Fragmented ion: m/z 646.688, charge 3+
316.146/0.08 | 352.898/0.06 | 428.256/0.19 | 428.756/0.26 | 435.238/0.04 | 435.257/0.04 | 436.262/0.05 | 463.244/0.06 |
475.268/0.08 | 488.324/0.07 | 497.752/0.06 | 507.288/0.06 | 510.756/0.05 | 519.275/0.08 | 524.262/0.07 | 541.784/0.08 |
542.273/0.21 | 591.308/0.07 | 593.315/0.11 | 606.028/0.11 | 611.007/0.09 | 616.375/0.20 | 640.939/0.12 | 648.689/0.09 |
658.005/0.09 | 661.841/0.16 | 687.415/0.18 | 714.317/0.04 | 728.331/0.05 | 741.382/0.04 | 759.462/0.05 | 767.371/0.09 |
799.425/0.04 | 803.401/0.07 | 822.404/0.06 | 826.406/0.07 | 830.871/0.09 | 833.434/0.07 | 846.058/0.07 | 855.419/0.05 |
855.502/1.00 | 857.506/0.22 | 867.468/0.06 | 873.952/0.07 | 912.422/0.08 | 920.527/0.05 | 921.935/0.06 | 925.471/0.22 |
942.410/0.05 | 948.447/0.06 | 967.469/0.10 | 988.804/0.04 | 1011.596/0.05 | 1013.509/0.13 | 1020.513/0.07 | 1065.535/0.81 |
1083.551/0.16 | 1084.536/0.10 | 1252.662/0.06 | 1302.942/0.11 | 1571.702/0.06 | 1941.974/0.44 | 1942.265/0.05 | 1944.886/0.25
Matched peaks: 488.324 is y3 +K[+86.0368]VR; 616.375 is y4 +Q; 687.415 is y5 +A; 855.502 is y7 +PA; 428.256 is y7++; 507.288 is y9++ +SA; 826.406 is b7; 925.471 is b8 +V; 463.244 is b8++; 1083.551 is b10 +SA; 542.273 is b10++; 661.841 is b13++ +PAA; 497.752 is b9-H2O++; 1065.535 is b10-H2O; 873.952 is b16-NH3++
Interpretation: DPLHYSIVSAPAAQK[+86.0368]VR - 40%
Precursor neutral mass: 1937.042 Da

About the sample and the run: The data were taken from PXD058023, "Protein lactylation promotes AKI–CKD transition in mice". The sample is from Mus musculus. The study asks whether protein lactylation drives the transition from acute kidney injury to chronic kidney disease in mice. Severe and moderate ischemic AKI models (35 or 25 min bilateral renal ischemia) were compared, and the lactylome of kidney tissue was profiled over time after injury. Sample details: material: kidney. Proteolysis: trypsin. Which instrument? timsTOF Pro. These are deconvoluted peaks, so an ion of higher charge, the precursor included, can appear at its 1+ m/z.